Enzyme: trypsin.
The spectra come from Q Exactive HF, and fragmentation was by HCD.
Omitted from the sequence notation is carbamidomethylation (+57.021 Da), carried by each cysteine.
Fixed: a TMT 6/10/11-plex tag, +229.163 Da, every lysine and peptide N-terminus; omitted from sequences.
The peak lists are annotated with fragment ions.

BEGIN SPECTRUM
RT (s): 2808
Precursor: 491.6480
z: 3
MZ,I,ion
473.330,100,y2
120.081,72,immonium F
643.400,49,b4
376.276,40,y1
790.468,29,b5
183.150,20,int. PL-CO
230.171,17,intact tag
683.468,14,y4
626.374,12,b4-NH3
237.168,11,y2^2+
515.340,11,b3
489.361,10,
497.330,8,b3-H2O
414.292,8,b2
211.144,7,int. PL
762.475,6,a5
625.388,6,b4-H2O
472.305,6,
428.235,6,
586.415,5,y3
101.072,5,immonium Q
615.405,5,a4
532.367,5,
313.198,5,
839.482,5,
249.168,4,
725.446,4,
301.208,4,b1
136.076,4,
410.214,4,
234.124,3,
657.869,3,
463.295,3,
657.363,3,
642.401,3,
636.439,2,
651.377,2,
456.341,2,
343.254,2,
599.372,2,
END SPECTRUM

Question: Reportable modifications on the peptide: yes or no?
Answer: The answer is no.

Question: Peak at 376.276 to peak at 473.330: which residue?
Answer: Delta = 97.054; match: proline (P) (residue mass 97.053).

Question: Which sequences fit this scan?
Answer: ALTQFPLPK
Match probability: 99%

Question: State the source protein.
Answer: ATP-dependent RNA helicase DHX30 (Dhx30, Q5BJS0), residues 238 to 246.

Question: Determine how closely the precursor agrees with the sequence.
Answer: Computed m/z 491.6462, giving +3.6 ppm error.

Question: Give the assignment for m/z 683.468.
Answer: For m/z 683.468, the assignment is y4: the last 4 residues (PLPK), charge 1+.

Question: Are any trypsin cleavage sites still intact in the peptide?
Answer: No.